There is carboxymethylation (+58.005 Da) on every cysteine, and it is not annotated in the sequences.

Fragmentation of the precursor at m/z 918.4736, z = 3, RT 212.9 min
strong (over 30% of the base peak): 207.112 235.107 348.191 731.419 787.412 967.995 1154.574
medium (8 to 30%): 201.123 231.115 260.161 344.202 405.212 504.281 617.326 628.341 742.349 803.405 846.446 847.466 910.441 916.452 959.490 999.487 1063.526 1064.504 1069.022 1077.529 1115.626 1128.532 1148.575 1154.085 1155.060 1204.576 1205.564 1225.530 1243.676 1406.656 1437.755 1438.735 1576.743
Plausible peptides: {"AYLVGISDPNSQAGHQGLVDPIQFAR": "good"}
Modified residues: none
Chemical formula: C122H189N35O38
Monoisotopic mass: 2752.3933 Da
Mass error: +2.1 ppm
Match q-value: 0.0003
Neutral mass: 2752.399 Da
Cleavage: one end was not made by the enzyme
Residues whose order the peaks leave open: A1-Y2, S7-D8, P9-A13, G14-H15, G17-V19, P21-R26
Interpreted peaks:
internal-IS 201.12
a2 207.11
b2 235.11
b3 348.19
b5 504.28
y6 731.42
y7 846.45
y18++ 968.00
y20++ 1069.02
y10 1115.63
y22++ 1154.09
y11 1243.68
y13 1437.76

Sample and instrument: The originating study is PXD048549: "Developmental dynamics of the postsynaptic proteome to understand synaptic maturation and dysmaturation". Species listed for the study: Callithrix jacchus and Mus musculus. The sample: health: normal; time: adult; extract: postsynaptic density fraction. Proteins were proteolysed with trypsin. The instrument in this experiment was Q Exactive HF-X; ions were fragmented by HCD.